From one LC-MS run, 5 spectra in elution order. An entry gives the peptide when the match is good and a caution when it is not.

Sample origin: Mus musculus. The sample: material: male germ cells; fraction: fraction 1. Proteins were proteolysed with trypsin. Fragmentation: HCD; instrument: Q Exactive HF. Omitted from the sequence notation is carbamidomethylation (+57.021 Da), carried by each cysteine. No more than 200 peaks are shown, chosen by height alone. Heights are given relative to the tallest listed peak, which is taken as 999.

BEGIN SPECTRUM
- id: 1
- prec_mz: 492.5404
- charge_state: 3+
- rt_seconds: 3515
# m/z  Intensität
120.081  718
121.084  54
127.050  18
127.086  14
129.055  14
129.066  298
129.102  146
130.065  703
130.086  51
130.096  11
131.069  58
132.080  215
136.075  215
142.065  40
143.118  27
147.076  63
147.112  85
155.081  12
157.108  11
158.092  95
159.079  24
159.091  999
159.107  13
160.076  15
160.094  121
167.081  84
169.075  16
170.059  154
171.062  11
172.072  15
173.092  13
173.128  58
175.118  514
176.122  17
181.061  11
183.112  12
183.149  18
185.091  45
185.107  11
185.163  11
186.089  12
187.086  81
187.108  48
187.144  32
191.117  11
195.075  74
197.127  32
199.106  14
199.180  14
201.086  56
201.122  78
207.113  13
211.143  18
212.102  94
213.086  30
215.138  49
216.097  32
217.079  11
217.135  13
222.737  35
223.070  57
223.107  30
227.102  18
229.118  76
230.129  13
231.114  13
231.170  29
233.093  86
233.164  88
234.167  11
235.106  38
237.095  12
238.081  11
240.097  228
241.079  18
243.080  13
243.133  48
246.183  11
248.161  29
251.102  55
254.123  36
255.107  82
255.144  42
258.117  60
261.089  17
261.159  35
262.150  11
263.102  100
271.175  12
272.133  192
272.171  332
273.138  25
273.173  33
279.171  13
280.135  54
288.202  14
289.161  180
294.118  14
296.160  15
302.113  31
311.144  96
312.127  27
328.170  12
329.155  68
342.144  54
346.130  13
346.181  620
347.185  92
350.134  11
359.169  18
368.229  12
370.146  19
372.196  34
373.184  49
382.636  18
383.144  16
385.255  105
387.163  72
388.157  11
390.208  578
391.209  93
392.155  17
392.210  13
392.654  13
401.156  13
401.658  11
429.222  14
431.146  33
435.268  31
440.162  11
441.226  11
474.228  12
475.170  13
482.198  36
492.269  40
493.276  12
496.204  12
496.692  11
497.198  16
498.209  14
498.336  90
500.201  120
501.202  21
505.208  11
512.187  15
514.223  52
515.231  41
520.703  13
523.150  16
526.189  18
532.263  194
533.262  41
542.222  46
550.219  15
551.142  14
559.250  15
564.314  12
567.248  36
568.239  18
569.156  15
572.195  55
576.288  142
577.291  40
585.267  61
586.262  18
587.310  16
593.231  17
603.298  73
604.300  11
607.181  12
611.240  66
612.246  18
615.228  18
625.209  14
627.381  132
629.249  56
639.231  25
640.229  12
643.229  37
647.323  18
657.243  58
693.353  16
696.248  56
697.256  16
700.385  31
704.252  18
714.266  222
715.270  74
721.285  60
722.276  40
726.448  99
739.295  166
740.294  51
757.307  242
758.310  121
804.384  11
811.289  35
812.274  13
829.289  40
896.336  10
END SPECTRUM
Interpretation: EQFLDGDAWTNR plus an aluminium ion in place of three protons (+23.958 Da), site not determined (90%)
Organism: Mus musculus
Precursor neutral mass: 1474.599 Da
Explained peaks: immonium F (120.081) | immonium F isotope (121.084) | y1-H2O (157.108) | y1-NH3 (158.092) | immonium W (159.091) | immonium W isotope (160.094) | y1 (175.118) | y1 isotope (176.122) | y2-NH3 (272.133) | y2-NH3 isotope (273.138) | y4-NH3(2+) (280.135) | y2 (289.161) | internal-AWT (359.169) | y3-H2O (372.196) | y3-NH3 (373.184) | y3 (390.208) | y3 isotope (391.209) | y3 2nd isotope (392.210) | a4 (514.223) | b4 (542.222) | y4 (576.288) | y4 isotope (577.291) | a5 (629.249) | b5-H2O (639.231) | b5-H2O isotope (640.229) | y5 (647.323) | b5 (657.243) | b6-H2O (696.248) | b6-H2O isotope (697.256) | b6 (714.266) | b6 isotope (715.270) | b7 (829.289)

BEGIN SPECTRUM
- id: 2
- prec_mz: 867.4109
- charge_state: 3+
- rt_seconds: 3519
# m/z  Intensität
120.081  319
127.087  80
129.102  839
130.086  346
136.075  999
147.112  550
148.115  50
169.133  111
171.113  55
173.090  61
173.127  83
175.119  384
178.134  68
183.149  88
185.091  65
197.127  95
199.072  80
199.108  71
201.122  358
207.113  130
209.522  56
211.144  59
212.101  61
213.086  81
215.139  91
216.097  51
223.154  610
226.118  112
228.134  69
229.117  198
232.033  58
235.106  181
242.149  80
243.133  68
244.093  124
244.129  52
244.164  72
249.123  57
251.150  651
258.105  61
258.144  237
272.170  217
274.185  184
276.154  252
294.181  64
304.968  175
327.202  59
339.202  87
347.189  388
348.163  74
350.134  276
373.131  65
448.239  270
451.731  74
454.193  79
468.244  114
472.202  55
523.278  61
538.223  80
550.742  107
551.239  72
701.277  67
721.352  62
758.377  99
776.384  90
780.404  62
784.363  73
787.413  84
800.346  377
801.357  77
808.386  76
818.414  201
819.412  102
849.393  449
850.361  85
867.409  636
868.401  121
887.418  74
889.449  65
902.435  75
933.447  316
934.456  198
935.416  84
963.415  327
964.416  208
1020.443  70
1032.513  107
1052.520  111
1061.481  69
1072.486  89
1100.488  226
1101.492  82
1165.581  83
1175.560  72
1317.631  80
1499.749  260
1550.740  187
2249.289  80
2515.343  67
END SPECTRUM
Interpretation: HLDGDYVYHPLQEVN[Deamidated]GEALTAEK isolated at M+1 (90%)
Molecular formula: C115H171N29O40
Intensity explained: 59%
Cleavages seen: 14 of 22
Organism: Mus musculus
Precursor neutral mass: 2599.211 Da (M+1 peak)
Explained peaks: y1-H2O (129.102) | y1-NH3 (130.086) | immonium Y (136.075) | y1 (147.112) | y1 isotope (148.115) | internal-TA (173.090) | internal-PL-CO (183.149) | internal-LT-H2O (197.127) | internal-LD-CO (201.122) | internal-PL (211.144) | b4(2+) (212.101) | internal-LT (215.139) | a2 (223.154) | internal-LD (229.117) | internal-LQ (242.149) | b2 (251.150) | internal-QE (258.105) | y2-H2O (258.144) | y2 (276.154) | internal-PLQ (339.202) | y3 (347.189) | b3-H2O (348.163) | internal-N[Deamidated]GEA (373.131) | y4 (448.239) | internal-PLQE (468.244) | internal-QEVN[Deamidated] (472.202) | b5 (538.223) | b9(2+) (550.742) | b9(2+) isotope (551.239) | b6 (701.277) | b13(2+) (784.363) | b7 (800.346) | y8 (818.414) | y8 isotope (819.412) | y9 (933.447) | y9 isotope (934.456) | a8 (935.416) | b8 (963.415) | b8 isotope (964.416) | y10 (1032.513) | b9 (1100.488) | b9 isotope (1101.492) | y14 (1499.749)

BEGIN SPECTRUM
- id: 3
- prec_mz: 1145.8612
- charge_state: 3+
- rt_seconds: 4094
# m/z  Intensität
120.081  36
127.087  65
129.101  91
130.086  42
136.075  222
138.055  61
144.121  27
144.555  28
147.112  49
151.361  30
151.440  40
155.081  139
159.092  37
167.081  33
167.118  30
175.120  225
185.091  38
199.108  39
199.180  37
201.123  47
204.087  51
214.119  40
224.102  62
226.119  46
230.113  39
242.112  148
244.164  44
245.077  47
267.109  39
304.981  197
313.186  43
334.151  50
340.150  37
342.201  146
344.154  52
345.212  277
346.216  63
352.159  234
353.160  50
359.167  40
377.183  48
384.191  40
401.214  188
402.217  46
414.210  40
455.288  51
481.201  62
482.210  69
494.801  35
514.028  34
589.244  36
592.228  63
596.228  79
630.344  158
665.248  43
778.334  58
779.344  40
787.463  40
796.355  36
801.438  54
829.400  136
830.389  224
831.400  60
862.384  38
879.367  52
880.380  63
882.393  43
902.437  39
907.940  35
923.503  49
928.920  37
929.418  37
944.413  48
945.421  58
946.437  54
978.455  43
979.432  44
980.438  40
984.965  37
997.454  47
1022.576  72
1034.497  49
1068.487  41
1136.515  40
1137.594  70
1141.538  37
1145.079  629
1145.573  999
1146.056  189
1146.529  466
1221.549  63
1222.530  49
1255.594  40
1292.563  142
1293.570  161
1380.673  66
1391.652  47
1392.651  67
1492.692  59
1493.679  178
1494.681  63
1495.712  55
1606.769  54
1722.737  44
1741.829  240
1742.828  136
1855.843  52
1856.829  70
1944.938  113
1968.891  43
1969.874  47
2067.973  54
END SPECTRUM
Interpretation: GPSYEDLYTQNVVINMDDQDDVHRPSLEGK isolated at M+1 (90%)
Molecular formula: C146H224N40O54S
Intensity explained: 20%
Cleavages seen: 13 of 29
Organism: Mus musculus
Precursor neutral mass: 3434.562 Da (M+1 peak)
Explained peaks: a2 (127.087) | y1-H2O (129.101) | y1-NH3 (130.086) | immonium Y (136.075) | y1 (147.112) | b2 (155.081) | a3 (214.119) | b3-H2O (224.102) | b3 (242.112) | internal-NVV (313.186) | internal-TQN (344.154) | internal-DVH (352.159) | internal-DVH isotope (353.160) | y6 (630.344) | y15-H2O(2+) (862.384) | y8 (923.503) | y17(2+) (984.965) | y9 (1022.576) | y18(2+) (1034.497) | y10 (1137.594) | y22(2+) (1255.594) | y12 (1380.673) | y13 (1495.712) | y16 (1855.843) | y17 (1968.891) | y18 (2067.973)

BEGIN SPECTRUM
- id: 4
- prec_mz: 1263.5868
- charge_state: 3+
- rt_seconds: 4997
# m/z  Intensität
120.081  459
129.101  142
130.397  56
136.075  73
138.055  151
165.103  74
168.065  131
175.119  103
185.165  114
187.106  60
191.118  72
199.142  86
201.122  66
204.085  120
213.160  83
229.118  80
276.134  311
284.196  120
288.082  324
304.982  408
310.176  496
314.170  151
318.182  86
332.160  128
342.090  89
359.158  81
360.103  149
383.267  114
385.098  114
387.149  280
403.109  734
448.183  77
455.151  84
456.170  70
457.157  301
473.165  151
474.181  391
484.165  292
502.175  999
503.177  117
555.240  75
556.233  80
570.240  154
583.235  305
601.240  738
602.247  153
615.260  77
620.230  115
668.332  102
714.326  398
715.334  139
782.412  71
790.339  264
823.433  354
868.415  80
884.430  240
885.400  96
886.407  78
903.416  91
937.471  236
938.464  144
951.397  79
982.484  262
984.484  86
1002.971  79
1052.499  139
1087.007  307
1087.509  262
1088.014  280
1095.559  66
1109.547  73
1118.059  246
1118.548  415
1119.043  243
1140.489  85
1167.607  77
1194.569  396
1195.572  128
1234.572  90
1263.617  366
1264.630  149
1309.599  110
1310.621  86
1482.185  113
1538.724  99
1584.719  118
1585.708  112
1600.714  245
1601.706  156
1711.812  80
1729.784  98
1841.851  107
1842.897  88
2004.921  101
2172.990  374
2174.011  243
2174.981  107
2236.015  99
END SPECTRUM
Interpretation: DGDDVVIIGLFQGDGDPAYLQYQDAAN[Deamidated]NLREDYK (70%); DGDDVVIIGLFQGDGDPAYLQYQDAANN[Deamidated]LREDYK (20%)
Organism: Mus musculus
Precursor neutral mass: 3787.739 Da
Explained peaks under the best match: immonium F (120.081) | y1-H2O (129.101) | immonium Y (136.075) | internal-VI-CO (185.165) | internal-VV (199.142) | internal-VI (213.160) | internal-FQ (276.134) | internal-IIG (284.196) | b3 (288.082) | y2 (310.176) | internal-DVV (314.170) | internal-GLF (318.182) | internal-PAY (332.160) | internal-VIIG (383.267) | b4-H2O (385.098) | internal-GDDV (387.149) | b4 (403.109) | internal-FQGD (448.183) | a5 (474.181) | b5-H2O (484.165) | b5 (502.175) | b5 isotope (503.177) | b6-H2O (583.235) | b6 (601.240) | b6 isotope (602.247) | b7 (714.326) | b7 isotope (715.334) | y6 (823.433) | b9 (884.430) | y7 (937.471) | y16(2+) (1002.971) | y8 (1052.499) | y18(2+) (1087.007) | y18(2+) isotope (1087.509) | y18(2+) 2nd isotope (1088.014) | y10 (1194.569) | y10 isotope (1195.572) | y11 (1309.599) | y13 (1600.714) | y13 isotope (1601.706) | y15 (1841.851) | y16 (2004.921) | y18 (2172.990) | y18 isotope (2174.011)

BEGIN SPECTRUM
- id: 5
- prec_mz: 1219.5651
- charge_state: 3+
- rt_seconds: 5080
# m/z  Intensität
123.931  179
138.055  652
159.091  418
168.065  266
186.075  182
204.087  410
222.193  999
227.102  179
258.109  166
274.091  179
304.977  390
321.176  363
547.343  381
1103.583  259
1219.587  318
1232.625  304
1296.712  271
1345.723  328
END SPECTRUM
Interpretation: EYQENSDVVTENSMWQEQILENEEAILLSSK isolated at M+1 (55%)
Precursor neutral mass: 3655.673 Da (M+1 peak)
Explained peaks: immonium W (159.091) | y3 (321.176) | y5 (547.343) | y10 (1103.583) | y11 (1232.625) | y12 (1345.723)